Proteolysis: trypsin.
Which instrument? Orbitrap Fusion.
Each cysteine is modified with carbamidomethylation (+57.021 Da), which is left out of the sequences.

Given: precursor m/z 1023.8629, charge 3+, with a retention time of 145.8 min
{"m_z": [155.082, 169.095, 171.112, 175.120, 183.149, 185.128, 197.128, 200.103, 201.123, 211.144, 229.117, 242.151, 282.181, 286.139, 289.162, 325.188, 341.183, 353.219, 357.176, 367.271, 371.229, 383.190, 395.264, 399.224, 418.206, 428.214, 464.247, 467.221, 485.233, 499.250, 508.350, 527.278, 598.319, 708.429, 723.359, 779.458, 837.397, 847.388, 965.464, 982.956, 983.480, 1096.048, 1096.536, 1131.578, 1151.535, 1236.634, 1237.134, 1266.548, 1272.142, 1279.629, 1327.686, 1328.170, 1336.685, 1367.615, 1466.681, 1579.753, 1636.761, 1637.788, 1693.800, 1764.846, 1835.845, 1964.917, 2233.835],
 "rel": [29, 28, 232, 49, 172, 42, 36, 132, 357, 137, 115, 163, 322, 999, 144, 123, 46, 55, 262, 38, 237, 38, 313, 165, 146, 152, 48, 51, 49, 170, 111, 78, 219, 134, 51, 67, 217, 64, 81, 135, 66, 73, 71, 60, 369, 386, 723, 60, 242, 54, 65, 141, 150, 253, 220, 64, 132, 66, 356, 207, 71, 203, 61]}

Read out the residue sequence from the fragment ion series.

Precursor at m/z 1023.8629 and 3+, hence neutral mass 3068.567 Da.

The y-ion series, read from the C-terminus, with a start of 19.018 (water plus a proton):
y1 175.120: +156.102 = R
y? 289.162: +114.042 = tentatively N, or G + G
y? 418.206: +129.044 = E
y? 723.359: +305.153 = a gap that this step does not resolve
y? 837.397: +114.038 = tentatively N, or G + G
y? 965.464: +128.067 = Q
y? 1151.535: +186.071 = W
y? 1266.548: +115.013 = D
y? 1367.615: +101.067 = T
y? 1466.681: +99.066 = V
y? 1579.753: +113.072 = L/I
y? 1636.761: +57.008 = G
y? 1693.800: +57.039 = G
y? 1764.846: +71.046 = A
y? 1964.917: +200.071 = a mass that would fit A + E
Between the last y ion and the whole peptide (MH+): 1104.66 = a gap that this step does not resolve

b ladder (N-terminus first), start = proton (1.007):
b2 171.112: +170.105 = a mass that would fit A + V, or G + L/I
b3 286.139: +115.027 = D
b4 399.224: +113.085 = L/I
b5 527.278: +128.054 = Q
b6 598.319: +71.041 = A

b 598.319 plus y 1964.917 differs from the neutral mass plus two protons by 507.35 = a gap that this step does not resolve

That gives (170.105 Da)DLQA(507.35 Da)(200.071 Da)AGGLVTDWQ(114.038 Da)(305.153 Da)E(114.042 Da)R; these steps do not settle the rest. Leu and Ile weigh the same, so both are written L.

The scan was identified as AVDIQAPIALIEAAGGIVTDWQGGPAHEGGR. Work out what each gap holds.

Gap 170.105 -> AV (170.106)
Gap 507.35 -> PIALI (507.342)
Gap 200.071 -> EA (200.080)
Gap 114.038 -> GG (114.043)
Gap 305.153 -> PAH (305.149)
Gap 114.042 -> GG (114.043)
Whole peptide: calculated 3068.568 Da, measured 3068.567.

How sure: 99%
Peak annotations:
  155.082 internal-GP
  169.095 internal-AP
  171.112 b2
  175.120 y1
  183.149 internal-PI-CO
  185.128 internal-IA
  200.103 internal-QA
  201.123 internal-VT
  211.144 internal-PI
  229.117 internal-DI
  242.151 internal-IQ
  282.181 internal-API
  286.139 b3
  289.162 y3
  353.219 internal-APIA
  357.176 internal-DIQ
  371.229 a4
  395.264 internal-PIAL
  399.224 b4
  418.206 y4
  428.214 internal-DIQA
  508.350 internal-PIALI
  527.278 b5
  598.319 b6
  723.359 y7
  837.397 y9
  965.464 y10
  982.956 y20++
  1096.048 y22++
  1131.578 y23++
  1151.535 y11
  1236.634 y25++
  1237.134 y25++ isotope
  1266.548 y12
  1272.142 y26++
  1327.686 y27-NH3++
  1367.615 y13
  1466.681 y14
  1579.753 y15
  1636.761 y16
  1693.800 y17
  1764.846 y18
  1835.845 y19
  1964.917 y20